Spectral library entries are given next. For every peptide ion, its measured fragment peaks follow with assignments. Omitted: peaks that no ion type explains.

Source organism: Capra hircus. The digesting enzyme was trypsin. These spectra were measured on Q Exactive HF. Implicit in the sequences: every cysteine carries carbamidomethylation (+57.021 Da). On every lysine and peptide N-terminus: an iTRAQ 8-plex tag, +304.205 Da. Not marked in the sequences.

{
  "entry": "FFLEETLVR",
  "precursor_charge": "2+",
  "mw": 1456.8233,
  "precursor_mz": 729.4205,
  "masses": [158.093,175.119,243.136,257.162,387.272,424.284,452.277,488.322,599.349,617.364,712.428,746.409,841.482,859.493,970.524,1006.549],
  "heights": [22,100,18,11,16,15,49,35,36,34,20,26,19,26,12,71],
  "annotation": ["y1-NH3","y1","internal LE","y2-NH3","y3","a1","b1","y4","b2","y5","b3","y6","b4","y7","b5","y8"]
}
Probability: 99%

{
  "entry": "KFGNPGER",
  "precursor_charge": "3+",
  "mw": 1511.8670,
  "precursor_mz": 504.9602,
  "masses": [102.055,112.087,158.093,175.119,284.125,344.156,361.183,369.257,441.211,442.789,458.235,471.301,519.325,528.323,555.255,572.278,629.300,776.369],
  "heights": [10,16,24,100,15,5,6,34,30,5,38,12,7,34,9,8,35,57],
  "annotation": ["immonium E","immonium R-NH3","y1-NH3","y1","internal PGE","y3-NH3","y3","b1²⁺","y4-NH3","b2²⁺","y4","b3²⁺","b4-H2O²⁺","b4²⁺","y5-NH3","y5","y6","y7"]
}
Probability: 99%

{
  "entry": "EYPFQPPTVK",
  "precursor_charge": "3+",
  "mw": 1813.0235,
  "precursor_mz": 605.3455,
  "masses": [101.071,102.055,136.076,305.209,374.746,406.258,423.272,434.251,451.314,550.385,569.323,597.315,651.429,748.480,813.443,841.440,845.534],
  "heights": [37,8,41,35,13,8,17,65,100,18,20,72,16,16,8,10,12],
  "annotation": ["immonium Q","immonium E","immonium Y","cleaved tag","y4²⁺","a1","y5²⁺","b1","y1","y2","a2","b2","y3","y4","a4","b4","y5"]
}
Probability: 99%

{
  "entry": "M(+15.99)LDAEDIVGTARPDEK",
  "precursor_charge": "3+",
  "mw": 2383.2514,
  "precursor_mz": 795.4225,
  "masses": [451.315,452.245,501.331,562.345,580.357,589.327,616.359,680.361,687.395,695.403,751.407,774.088,774.424,792.445,817.440,852.958,853.467,910.469,931.469,995.468,1044.552,1143.615,1177.645,1276.727,1389.782],
  "heights": [48,57,15,15,43,18,61,27,16,53,12,55,100,43,14,19,30,15,75,48,15,18,39,31,13],
  "annotation": ["y1","b1","b2-CH4SO","y2-H2O","y2","y8²⁺","b3-CH4SO","b3","b4-CH4SO","y10²⁺","b4","precursor-CH4SO³⁺","y4-H2O","y4","y12²⁺","y13²⁺","y13²⁺ M+1","y14²⁺","b6-CH4SO","b6","b7-CH4SO","b8-CH4SO","y8","y9","y10"]
}
Probability: 99%

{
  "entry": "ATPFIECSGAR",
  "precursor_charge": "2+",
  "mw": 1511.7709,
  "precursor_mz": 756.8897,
  "masses": [112.087,133.043,158.093,175.119,217.134,229.131,233.165,245.129,246.155,248.071,261.160,286.152,303.180,305.092,328.167,346.178,348.250,358.213,373.182,376.245,390.211,449.298,459.285,477.294,487.254,533.214,550.241,647.284,661.277,662.250,679.284,693.421,721.415,734.315,747.887,775.348,792.368,806.504,834.496,939.436,963.554,1018.480,1019.466,1036.489,1119.530,1120.514,1137.536],
  "heights": [8,5,11,35,18,4,3,27,3,3,3,5,7,5,3,6,10,12,8,82,11,10,18,19,15,10,35,4,2,5,17,5,14,2,3,3,18,3,4,15,4,4,12,100,5,3,32],
  "annotation": ["immonium R-NH3","immonium C(cam)","y1-NH3","y1","internal PF-CO","y2-NH3","internal FI-CO","internal PF","y2","internal CS","internal FI","y3-NH3","y3","internal CSG","internal TPF-H2O","internal TPF","a1","internal PFI","y4-NH3","b1","y4","a2","b2-H2O","b2","internal PFIE","y5-NH3","y5","internal PFIEC","y6-H2O","y6-NH3","y6","a4","b4","internal PFIECS","precursor-H2O²⁺","y7-NH3","y7","a5","b5","y8","b6","y9-H2O","y9-NH3","y9","y10-H2O","y10-NH3","y10"]
}
Probability: 99%